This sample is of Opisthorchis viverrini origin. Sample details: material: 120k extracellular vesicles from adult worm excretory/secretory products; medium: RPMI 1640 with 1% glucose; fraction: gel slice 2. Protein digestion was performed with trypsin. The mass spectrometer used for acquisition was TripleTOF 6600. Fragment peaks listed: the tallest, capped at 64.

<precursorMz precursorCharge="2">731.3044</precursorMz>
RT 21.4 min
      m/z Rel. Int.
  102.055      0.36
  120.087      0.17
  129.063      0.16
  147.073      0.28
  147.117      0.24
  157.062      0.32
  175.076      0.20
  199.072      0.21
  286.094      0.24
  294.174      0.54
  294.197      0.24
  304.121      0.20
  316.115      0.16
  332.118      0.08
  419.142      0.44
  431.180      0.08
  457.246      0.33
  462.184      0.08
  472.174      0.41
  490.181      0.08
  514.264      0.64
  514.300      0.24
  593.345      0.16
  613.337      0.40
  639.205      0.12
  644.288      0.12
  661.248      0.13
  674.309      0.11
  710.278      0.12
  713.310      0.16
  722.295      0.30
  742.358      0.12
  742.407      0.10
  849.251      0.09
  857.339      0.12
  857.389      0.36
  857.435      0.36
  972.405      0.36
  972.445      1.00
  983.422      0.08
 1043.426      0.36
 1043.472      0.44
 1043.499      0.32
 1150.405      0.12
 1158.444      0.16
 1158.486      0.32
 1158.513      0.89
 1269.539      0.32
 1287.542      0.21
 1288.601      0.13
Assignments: 457.246 y3, 514.264 y4, 613.337 y5, 972.445 y8, 1043.472 y9, 1158.486 y10, 1287.542 y11, 419.142 b4, 490.181 b5, 1269.539 y11-H2O, 157.062 b2-H2O, 472.174 b5-H2O, 1150.405 b11-H2O, 462.184 a5, 722.295 p-H2O++, 316.115 int EDA, 102.055 E immonium
Best candidate: SSEDADDEVGYFK, probability 99%
Elemental formula: C62H88N14O27 | Calculated monoisotopic mass: 1460.5943 Da | Precursor error: -0.1 ppm | Share of listed intensity explained: 45% | Bond coverage: 7 of 12 | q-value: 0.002 | Residues whose order the peaks leave open: D6-E8, Y11-K13